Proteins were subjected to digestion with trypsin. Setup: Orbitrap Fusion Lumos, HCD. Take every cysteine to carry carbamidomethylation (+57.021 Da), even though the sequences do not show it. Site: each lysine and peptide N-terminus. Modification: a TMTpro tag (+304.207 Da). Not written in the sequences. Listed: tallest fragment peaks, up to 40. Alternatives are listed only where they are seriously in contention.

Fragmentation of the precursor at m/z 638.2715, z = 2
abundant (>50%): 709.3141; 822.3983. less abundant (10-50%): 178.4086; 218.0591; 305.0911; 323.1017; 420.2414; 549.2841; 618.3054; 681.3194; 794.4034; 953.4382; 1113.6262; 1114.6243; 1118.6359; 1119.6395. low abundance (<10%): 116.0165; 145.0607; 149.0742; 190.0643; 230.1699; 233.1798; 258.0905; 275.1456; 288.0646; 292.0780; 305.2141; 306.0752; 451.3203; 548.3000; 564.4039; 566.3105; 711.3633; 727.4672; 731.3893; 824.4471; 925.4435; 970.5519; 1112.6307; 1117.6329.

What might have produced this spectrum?
DECLMCGS
ID confidence: 99%
Could also be: none in contention

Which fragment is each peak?
| m/z | ion |
|---|---|
| 145.0607 | y2-H2O |
| 190.0643 | int. CG-CO |
| 218.0591 | int. CG |
| 292.0780 | int. MC |
| 305.0911 | y3-H2O |
| 305.2141 | cleaved tag |
| 323.1017 | y3 |
| 420.2414 | b1 |
| 549.2841 | b2 |
| 681.3194 | a3 |
| 709.3141 | b3 |
| 794.4034 | a4 |
| 822.3983 | b4 |
| 925.4435 | a5 |
| 953.4382 | b5 |

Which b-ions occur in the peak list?
b1, b2, b3, b4 and b5.

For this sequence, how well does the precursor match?
A theoretical m/z of 638.2706 puts the error at +1.5 ppm.

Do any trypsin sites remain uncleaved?
Zero.